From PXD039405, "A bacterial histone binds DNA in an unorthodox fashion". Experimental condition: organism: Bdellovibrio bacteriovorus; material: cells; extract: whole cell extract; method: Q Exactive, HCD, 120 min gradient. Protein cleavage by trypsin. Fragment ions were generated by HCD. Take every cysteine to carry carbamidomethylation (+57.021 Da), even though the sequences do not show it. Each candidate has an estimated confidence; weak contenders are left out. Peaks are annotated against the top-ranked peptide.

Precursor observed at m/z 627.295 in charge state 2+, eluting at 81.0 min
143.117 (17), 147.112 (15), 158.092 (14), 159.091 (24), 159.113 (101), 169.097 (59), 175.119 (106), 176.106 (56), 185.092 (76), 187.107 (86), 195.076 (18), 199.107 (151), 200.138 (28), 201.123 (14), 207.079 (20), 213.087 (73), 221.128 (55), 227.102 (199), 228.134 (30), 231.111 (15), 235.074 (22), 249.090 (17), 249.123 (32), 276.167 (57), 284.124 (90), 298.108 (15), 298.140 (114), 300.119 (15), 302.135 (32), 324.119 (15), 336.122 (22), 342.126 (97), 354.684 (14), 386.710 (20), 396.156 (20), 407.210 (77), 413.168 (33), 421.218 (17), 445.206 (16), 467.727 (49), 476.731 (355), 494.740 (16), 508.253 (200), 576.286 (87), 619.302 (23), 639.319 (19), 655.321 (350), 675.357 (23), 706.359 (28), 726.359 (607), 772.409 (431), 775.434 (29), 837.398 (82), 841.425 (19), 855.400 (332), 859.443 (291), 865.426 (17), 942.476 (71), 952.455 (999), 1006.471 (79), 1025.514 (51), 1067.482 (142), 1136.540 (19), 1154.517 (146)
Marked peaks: 175.119 [y1 +R]; 276.167 [y2 +T]; 407.210 [y3 +M]; 508.253 [y4 +T]; 655.321 [y5 +F]; 726.359 [y6 +A]; 855.400 [y7 +E]; 952.455 [y8 +P]; 476.731 [y8++]; 1067.482 [y9 +D]; 1154.517 [y10 +S]; 187.107 [b2 +VS]; 302.135 [b3 +D]; 158.092 [y1-NH3]; 354.684 [y6-H2O++]; 837.398 [y7-H2O]; 467.727 [y8-H2O++]; 169.097 [b2-H2O]; 284.124 [b3-H2O]; 159.113 [a2]; 185.092 [DP-CO internal]; 199.107 [PE-CO internal]; 213.087 [DP internal]; 227.102 [PE internal]; 298.140 [PEA internal]; 300.119 [SDP internal]; 413.168 [DPEA internal]; 445.206 [PEAF internal]
Peptide: VSDPEAFTMTR
Probability correct: 99%
Also possible: none close
PTMs: none; Share of listed intensity explained: 72%; Bond coverage: 10 of 10; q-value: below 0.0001; From protein: Cystathionine beta-synthase (Bd3796, Q6MGX3); Location: 253-263; Taxon: Bdellovibrio bacteriovorus; Precursor neutral mass: 1252.575 Da; Order not fixed by the main ion series: none
Probable second peptide in the scan: FTM[Oxidation]SPVTNWR/2 at m/z 627.80, with 249.123 [b2]; 396.156 [b3]; 576.286 [y4]; 675.357 [y5]; 772.409 [y6]; 859.443 [y7]; 1006.471 [y8]